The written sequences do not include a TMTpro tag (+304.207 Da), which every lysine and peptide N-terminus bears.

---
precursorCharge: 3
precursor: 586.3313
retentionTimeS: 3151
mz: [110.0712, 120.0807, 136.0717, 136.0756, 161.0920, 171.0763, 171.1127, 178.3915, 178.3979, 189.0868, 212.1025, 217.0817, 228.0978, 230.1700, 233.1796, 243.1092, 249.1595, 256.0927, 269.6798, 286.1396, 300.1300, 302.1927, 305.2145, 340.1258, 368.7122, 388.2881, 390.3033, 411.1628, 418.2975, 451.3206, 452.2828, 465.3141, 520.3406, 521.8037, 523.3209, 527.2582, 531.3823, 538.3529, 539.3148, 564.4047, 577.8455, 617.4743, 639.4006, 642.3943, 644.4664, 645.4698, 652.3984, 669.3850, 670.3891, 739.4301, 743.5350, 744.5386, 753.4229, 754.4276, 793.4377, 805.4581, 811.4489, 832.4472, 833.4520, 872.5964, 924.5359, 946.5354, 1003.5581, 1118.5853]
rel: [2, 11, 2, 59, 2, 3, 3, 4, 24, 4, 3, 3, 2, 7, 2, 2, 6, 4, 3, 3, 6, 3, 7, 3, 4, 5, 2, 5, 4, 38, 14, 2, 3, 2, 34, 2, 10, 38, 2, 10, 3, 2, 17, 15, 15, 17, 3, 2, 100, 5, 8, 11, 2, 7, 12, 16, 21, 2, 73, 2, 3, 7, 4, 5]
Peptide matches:
1) FAFYLGDTSK - high
PTMs: only the fixed ones
Elemental formula: C71[13C]14H127N13[15N]4O22
Error: +1.6 ppm
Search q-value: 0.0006
Protein's organism: Saccharomyces cerevisiae
Neutral mass: 1755.972 Da
Residues whose order the peaks leave open: none
Assigned peaks: 120.0807 [imm F], 136.0756 [imm Y], 161.0920 [internal TS-CO], 171.0763 [internal TS-H2O], 171.1127 [internal LG], 189.0868 [internal TS], 217.0817 [internal DT], 269.6798 [y2 2+], 286.1396 [internal LGD], 305.2145 [cleaved tag], 368.7122 [y4-H2O 2+], 451.3206 [y1], 452.2828 [b1], 520.3406 [y2-H2O], 523.3209 [b2], 538.3529 [y2], 639.4006 [y3], 642.3943 [a3], 670.3891 [b3], 754.4276 [y4], 793.4377 [y5-H2O], 805.4581 [a4], 811.4489 [y5], 833.4520 [b4], 924.5359 [y6], 946.5354 [b5], 1003.5581 [b6], 1118.5853 [b7]

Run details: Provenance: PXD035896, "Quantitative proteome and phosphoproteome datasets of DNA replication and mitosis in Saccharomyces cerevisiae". The specimen is from Saccharomyces cerevisiae. The sample: strain: W303; material: cells; genotype: wild type; medium: YEPD (yeast extract, peptone, glucose); method: TMT isobaric labelling. The digesting enzyme was trypsin. Fragmentation type: HCD.